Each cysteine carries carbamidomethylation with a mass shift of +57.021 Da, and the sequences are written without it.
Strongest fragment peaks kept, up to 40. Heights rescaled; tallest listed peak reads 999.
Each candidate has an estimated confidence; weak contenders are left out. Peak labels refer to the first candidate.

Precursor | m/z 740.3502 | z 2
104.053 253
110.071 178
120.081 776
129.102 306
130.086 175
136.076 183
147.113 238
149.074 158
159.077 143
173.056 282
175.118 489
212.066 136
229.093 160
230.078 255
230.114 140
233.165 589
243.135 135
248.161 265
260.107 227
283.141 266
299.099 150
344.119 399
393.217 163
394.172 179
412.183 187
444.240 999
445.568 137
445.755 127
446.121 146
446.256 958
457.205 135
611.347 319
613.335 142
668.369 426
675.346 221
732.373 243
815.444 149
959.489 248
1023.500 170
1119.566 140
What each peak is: immonium F = 120.081; y7-CH4SO = 668.369; b4 = 344.119; y1-H2O = 129.102; b2 = 173.056; PGQ internal = 283.141; b3 = 230.078; immonium M = 104.053; y7 = 732.373; y1 = 147.113; y6 = 675.346; y1-NH3 = 130.086; y10 = 1023.500; y3 = 393.217; GGN internal = 229.093; y8-CH4SO = 815.444; b3-H2O = 212.066; b5 = 457.205
First choice: DGGNLGSFGPGQM[Oxidation]VK
How sure: almost certain, 99%
Modifications: oxidation on M13
Calculated mass: 1478.6824 Da
Share of listed intensity explained: 43%
Bonds covered: 8 of 14
Measured neutral mass: 1478.686 Da

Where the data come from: The digest was prepared with trypsin. Data were collected with HCD fragmentation on Q Exactive.